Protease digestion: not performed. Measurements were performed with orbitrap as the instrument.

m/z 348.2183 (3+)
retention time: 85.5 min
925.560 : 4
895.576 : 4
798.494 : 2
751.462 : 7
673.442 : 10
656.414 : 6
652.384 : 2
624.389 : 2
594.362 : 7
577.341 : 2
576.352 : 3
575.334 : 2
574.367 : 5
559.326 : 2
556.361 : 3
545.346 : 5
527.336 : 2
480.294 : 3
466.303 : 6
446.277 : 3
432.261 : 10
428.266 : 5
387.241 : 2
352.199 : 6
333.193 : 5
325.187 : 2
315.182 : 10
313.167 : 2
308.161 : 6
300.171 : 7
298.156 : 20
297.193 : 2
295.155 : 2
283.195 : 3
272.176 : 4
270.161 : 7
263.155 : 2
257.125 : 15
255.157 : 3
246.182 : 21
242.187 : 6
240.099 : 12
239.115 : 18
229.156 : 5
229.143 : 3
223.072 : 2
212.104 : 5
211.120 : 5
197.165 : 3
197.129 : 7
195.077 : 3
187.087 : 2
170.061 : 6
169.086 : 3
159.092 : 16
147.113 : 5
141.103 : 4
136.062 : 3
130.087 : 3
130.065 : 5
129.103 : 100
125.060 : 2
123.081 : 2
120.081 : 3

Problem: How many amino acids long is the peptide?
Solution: A total of 8 residues.

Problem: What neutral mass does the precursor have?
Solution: Neutral mass = 3 × (m/z − 1.00728) = 1041.633 Da.

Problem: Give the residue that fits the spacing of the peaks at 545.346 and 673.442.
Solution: For a gap of 128.096, the match is lysine (K), with residue mass 128.095.

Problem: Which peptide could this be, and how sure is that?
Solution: QQIKLWKV [0.99]

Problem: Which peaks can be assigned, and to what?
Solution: 159.092 imm. W, 229.156 y2-17, 239.115 b2-18, 240.099 b2-17, 246.182 y2, 257.125 b2, 297.193 b5-18^2, 352.199 b3-18, 428.266 internal-KLW, 432.261 y3, 480.294 b4-18, 527.336 y4-18, 545.346 y4, 556.361 internal-KLWK, 594.362 b5-17, 656.414 y5-17, 673.442 y5, 925.560 b7

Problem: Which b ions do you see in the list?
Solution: b2 and b7.